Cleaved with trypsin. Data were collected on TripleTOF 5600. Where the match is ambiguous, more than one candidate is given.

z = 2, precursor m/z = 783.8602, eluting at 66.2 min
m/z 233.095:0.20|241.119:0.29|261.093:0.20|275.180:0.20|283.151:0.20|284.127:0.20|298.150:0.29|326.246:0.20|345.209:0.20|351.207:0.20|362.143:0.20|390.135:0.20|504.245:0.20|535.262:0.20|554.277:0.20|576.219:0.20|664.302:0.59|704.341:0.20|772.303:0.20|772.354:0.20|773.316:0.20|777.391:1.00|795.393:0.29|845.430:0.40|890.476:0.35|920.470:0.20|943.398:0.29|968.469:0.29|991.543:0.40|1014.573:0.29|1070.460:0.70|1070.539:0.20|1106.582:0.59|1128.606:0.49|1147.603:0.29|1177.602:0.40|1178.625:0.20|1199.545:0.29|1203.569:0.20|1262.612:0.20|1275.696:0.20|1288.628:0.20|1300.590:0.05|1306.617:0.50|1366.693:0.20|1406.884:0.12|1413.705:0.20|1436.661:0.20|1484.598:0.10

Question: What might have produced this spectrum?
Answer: MEEADTLIESLC[Carbamidomethyl]R
Estimated confidence: 0.99

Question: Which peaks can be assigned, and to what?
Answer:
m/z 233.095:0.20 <a2>|241.119:0.29 <none>|261.093:0.20 <b2>|275.180:0.20 <none>|283.151:0.20 <none>|284.127:0.20 <none>|298.150:0.29 <none>|326.246:0.20 <none>|345.209:0.20 <none>|351.207:0.20 <none>|362.143:0.20 <a3>|390.135:0.20 <b3>|504.245:0.20 <none>|535.262:0.20 <y4>|554.277:0.20 <none>|576.219:0.20 <none>|664.302:0.59 <y5>|704.341:0.20 <none>|772.303:0.20 <b7-H2O>|772.354:0.20 <none>|773.316:0.20 <none>|777.391:1.00 <y6>|795.393:0.29 <none>|845.430:0.40 <none>|890.476:0.35 <y7>|920.470:0.20 <none>|943.398:0.29 <none>|968.469:0.29 <none>|991.543:0.40 <y8>|1014.573:0.29 <none>|1070.460:0.70 <none>|1070.539:0.20 <none>|1106.582:0.59 <none>|1128.606:0.49 <none>|1147.603:0.29 <none>|1177.602:0.40 <y10>|1178.625:0.20 <none>|1199.545:0.29 <none>|1203.569:0.20 <none>|1262.612:0.20 <none>|1275.696:0.20 <none>|1288.628:0.20 <y11-H2O>|1300.590:0.05 <none>|1306.617:0.50 <y11>|1366.693:0.20 <none>|1406.884:0.12 <none>|1413.705:0.20 <none>|1436.661:0.20 <none>|1484.598:0.10 <none>

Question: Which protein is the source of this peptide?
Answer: 26S proteasome non-ATPase regulatory subunit 1 (psmd1, A0A8K9XDN8), residues 561 to 573; number of other genes with the same peptide: 3.

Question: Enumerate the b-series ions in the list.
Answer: b2 and b3.